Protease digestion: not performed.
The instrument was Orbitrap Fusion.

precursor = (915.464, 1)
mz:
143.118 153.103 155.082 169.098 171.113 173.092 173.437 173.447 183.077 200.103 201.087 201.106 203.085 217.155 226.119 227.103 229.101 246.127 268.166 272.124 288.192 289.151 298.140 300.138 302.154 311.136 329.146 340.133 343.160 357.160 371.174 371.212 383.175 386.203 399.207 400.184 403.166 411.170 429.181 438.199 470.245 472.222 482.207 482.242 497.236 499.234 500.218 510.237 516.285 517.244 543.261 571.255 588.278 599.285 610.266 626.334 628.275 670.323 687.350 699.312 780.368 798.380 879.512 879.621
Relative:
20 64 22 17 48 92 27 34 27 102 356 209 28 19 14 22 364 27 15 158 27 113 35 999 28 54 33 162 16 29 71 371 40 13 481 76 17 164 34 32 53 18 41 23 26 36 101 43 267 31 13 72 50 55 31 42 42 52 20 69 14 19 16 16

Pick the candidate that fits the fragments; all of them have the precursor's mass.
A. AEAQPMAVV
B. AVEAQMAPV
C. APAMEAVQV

Choice A (AEAQPMAVV).

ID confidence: 99%
Labelled peaks: a(2) at 173.092, b(2) at 201.087, y(2) at 217.155, b(3) at 272.124, y(3) at 288.192, internal-PMA at 300.138, internal-MAV at 302.154, internal-EAQ-H2O at 311.136, internal-EAQ at 329.146, internal-QPM at 357.160, internal-PMAV at 399.207, b(4) at 400.184, b(5) at 497.236, y(5) at 516.285, b(6)-H2O at 610.266, b(6) at 628.275, b(7) at 699.312, b(8)-H2O at 780.368, b(8) at 798.380